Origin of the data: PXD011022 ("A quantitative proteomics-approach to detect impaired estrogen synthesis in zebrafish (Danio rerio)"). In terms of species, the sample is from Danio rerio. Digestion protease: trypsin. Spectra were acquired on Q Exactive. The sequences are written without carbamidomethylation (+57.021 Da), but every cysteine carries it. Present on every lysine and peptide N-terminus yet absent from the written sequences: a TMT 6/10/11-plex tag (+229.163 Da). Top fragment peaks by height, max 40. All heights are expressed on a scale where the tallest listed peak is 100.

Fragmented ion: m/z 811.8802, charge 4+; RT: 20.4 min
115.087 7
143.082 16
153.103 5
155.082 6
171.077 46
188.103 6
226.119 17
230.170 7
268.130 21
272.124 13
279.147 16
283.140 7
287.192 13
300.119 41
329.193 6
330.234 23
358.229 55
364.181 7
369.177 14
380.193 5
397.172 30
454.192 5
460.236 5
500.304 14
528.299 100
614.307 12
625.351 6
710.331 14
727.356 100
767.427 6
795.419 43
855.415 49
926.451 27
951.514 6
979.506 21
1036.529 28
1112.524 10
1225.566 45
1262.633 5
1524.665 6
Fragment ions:
y3 +GPR: 329.193
y4 +M: 460.236
y5++ +P: 279.147
y6 +G: 614.307
y7 +P(ox): 727.356
y7++: 364.181
y9 +GA: 855.415
y10 +A: 926.451
y12 +GE: 1112.524
y13 +P(ox): 1225.566
y16 +P(ox)GE: 1524.665
b1 +G: 287.192
b2 +A: 358.229
b4 +P(ox)G: 528.299
b5 +P: 625.351
b7 +P(ox)G: 795.419
b9 +PS: 979.506
b10 +G: 1036.529
y7-NH3: 710.331
a2: 330.234
a4: 500.304
a7: 767.427
a9: 951.514
int. P(ox)G-CO: 143.082
int. GP: 155.082
int. P(ox)G: 171.077
int. PQ: 226.119
int. P(ox)GP: 268.130
int. GPQ: 283.140
int. P(ox)GE: 300.119
int. TGPP(ox): 369.177
int. PP(ox)GE: 397.172
whole tag: 230.170
Candidate sequences: {"GAP(ox)GPP(ox)GPSGPQGFTGPP(ox)GEP(ox)GEAGAP(ox)GPMGPR": "moderate"}
Precursor neutral mass: 3243.492 Da